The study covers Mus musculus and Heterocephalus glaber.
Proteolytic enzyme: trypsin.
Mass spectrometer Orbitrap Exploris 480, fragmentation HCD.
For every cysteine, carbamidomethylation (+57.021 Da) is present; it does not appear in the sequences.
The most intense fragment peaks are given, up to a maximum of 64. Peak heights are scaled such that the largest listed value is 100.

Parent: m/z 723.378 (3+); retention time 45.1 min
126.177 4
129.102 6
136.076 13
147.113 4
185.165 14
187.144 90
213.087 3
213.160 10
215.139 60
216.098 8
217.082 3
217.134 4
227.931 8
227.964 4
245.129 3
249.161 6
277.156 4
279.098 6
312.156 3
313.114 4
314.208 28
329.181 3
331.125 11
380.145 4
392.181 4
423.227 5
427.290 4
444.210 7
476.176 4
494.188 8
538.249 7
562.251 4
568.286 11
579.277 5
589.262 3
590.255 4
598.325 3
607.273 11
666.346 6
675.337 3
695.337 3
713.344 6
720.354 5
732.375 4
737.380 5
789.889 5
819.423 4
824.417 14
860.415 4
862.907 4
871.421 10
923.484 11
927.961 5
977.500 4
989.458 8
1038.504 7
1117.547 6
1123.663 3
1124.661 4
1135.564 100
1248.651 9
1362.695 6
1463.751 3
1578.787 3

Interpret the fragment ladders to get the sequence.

The precursor, m/z 723.378 with charge state 3+, has neutral mass 2167.112 Da.

y ladder, starting at 19.018 for water plus a proton, read from the C-terminus:
y1 147.113: +128.095 = K
y3 423.227: +276.114 = possibly E + F (order not shown)
y4 538.249: +115.022 = D
y5 666.346: +128.097 = K
y6 737.380: +71.034 = A
y7 824.417: +87.037 = S
y8 923.484: +99.067 = V
y9 1038.504: +115.020 = D
y10 1135.564: +97.060 = P
y11 1248.651: +113.087 = L/I
y12 1362.695: +114.044 = N
y13 1463.751: +101.056 = T
y14 1578.787: +115.036 = D
Last y ion to whole peptide (MH+): 589.33 = unidentified residues

We read the b series from the N-terminus, starting from a proton (1.007):
b2 215.139: +214.132 = possibly L/I + T (order not shown)
b3 314.208: +99.069 = V
b4 427.290: +113.082 = L/I

Across the two ladders, b 427.290 to the complement of y 1578.787: 163.05 = Y

These steps get as far as [214.132]VLYDTNLPDVSAKD[276.114]K, leaving the gaps open. Read L as L or I.

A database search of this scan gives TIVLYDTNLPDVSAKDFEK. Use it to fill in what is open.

214.132: TI, 214.132 by calculation
276.114: FE, 276.111 by calculation
Peptide mass: 2167.105 Da (calculated).

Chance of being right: 0.99
Peak labels:
- 147.113: y1
- 423.227: y3
- 538.249: y4
- 666.346: y5
- 737.380: y6
- 824.417: y7
- 923.484: y8
- 1038.504: y9
- 1135.564: y10
- 568.286: y10^2
- 1248.651: y11
- 1362.695: y12
- 1463.751: y13
- 732.375: y13^2
- 1578.787: y14
- 789.889: y14^2
- 871.421: y15^2
- 927.961: y16^2
- 977.500: y17^2
- 215.139: b2
- 314.208: b3
- 427.290: b4
- 129.102: y1-18
- 720.354: y6-17
- 1117.547: y10-18
- 862.907: y15-17^2
- 187.144: a2
- 185.165: int IV-28
- 213.087: int PD
- 213.160: int IV
- 216.098: int TN
- 217.082: int DT
- 249.161: int LY-28
- 277.156: int LY
- 279.098: int YD
- 312.156: int PDV
- 313.114: int DTN-18
- 329.181: int TNL
- 331.125: int DTN
- 380.145: int YDT
- 392.181: int LYD
- 444.210: int DTNL
- 494.188: int YDTN
- 598.325: int PDVSAK
- 136.076: imm. Y